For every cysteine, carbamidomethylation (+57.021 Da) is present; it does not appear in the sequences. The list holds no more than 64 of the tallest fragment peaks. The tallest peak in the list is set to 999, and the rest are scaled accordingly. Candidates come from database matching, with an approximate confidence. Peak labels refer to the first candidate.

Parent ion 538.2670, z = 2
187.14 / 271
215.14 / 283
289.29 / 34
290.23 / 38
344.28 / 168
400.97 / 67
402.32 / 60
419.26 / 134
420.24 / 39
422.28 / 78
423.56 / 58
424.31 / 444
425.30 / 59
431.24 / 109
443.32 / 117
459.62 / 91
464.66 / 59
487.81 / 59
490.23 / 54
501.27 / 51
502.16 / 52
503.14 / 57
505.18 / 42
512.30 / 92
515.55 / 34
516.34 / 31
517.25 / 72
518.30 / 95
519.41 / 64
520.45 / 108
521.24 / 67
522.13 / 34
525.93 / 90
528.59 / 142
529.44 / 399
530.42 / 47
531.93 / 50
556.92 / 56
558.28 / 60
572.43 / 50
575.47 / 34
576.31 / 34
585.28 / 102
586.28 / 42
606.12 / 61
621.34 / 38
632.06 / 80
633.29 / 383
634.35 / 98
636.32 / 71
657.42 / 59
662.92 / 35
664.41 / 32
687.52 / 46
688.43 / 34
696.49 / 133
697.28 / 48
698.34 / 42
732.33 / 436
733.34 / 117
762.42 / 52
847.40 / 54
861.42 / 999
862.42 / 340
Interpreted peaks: 290.23 y2, 419.26 y3, 518.30 y4, 633.29 y5, 732.33 y6, 861.42 y7, 431.24 y7++, 487.81 y8++, 215.14 b2, 344.28 b3, 443.32 b4, 558.28 b5, 657.42 b6, 501.27 y4-NH3, 187.14 a2, 529.44 precursor-H2O++, 420.24 y3 13C, 634.35 y5 13C, 733.34 y6 13C, 862.42 y7 13C
Candidate peptides:
1. TLEVDVEDR	99%
PTMs: none | Calculated monoisotopic mass: 1074.5193 Da | Precursor mass error: +0.1 ppm | Intensity explained: 58% | Observed mass: 1074.519 Da | Residues whose order the peaks leave open: D8-R9

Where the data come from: The sample originates from Magallana gigas. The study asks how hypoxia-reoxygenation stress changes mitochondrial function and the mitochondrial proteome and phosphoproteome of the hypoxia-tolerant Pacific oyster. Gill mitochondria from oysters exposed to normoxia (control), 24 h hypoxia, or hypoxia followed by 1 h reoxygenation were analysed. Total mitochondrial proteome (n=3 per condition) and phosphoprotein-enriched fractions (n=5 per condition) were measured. Conditions of this sample: material: gill mitochondria; extract: phosphoprotein-enriched mitochondrial proteins. The protein sample was treated with trypsin for digestion. Expect fragment mass errors of up to 0.5 m/z.